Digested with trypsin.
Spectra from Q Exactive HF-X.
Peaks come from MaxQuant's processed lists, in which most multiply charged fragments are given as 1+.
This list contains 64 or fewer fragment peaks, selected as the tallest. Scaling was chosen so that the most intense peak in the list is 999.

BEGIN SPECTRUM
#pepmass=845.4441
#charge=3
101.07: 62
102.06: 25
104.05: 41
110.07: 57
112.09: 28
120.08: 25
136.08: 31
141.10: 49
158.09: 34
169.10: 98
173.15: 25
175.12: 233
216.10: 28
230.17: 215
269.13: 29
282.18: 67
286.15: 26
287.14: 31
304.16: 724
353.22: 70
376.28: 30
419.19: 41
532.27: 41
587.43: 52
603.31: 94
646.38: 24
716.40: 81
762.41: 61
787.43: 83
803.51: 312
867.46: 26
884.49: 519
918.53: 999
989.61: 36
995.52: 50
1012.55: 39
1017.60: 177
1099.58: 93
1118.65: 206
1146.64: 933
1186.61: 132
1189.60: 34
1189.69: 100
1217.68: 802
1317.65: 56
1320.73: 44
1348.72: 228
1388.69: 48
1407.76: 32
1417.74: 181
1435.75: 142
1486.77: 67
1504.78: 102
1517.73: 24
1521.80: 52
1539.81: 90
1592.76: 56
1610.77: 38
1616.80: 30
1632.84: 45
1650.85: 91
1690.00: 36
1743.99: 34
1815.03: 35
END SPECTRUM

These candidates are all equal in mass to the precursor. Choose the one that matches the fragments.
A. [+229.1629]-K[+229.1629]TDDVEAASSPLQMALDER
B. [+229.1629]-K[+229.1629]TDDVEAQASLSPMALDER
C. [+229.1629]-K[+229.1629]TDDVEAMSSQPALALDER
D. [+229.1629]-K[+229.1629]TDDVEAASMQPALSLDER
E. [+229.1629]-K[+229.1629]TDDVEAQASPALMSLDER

Choose C, [+229.1629]-K[+229.1629]TDDVEAMSSQPALALDER.

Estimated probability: 99%
Fragment ions:
y1: 175.12
y2: 304.16
y3: 419.19
y4: 532.27
y5: 603.31
y6: 716.40
y7: 787.43
y8: 884.49
y9: 1012.55
y10: 1099.58
y11: 1186.61
y12: 1317.65
y13: 1388.69
y14: 1517.73
y15: 1616.80
b1: 587.43
b3: 803.51
b4: 918.53
b5: 1017.60
b6: 1146.64
b7: 1217.68
b8: 1348.72
b9: 1435.75
b11: 1650.85
y1-NH3: 158.09
y2-H2O: 286.15
y2-NH3: 287.14
y8-NH3: 867.46
y9-NH3: 995.52
b9-H2O: 1417.74
b10-H2O: 1504.78
b11-H2O: 1632.84
a5: 989.61
a6: 1118.65
a7: 1189.69
a8: 1320.73
a9: 1407.76
int(PA-CO): 141.10
int(PA): 169.10
int(SQ): 216.10
int(PAL): 282.18
int(PALA): 353.22
imm Q: 101.07
imm E: 102.06
imm M: 104.05
imm R-NH3: 112.09
intact tag: 230.17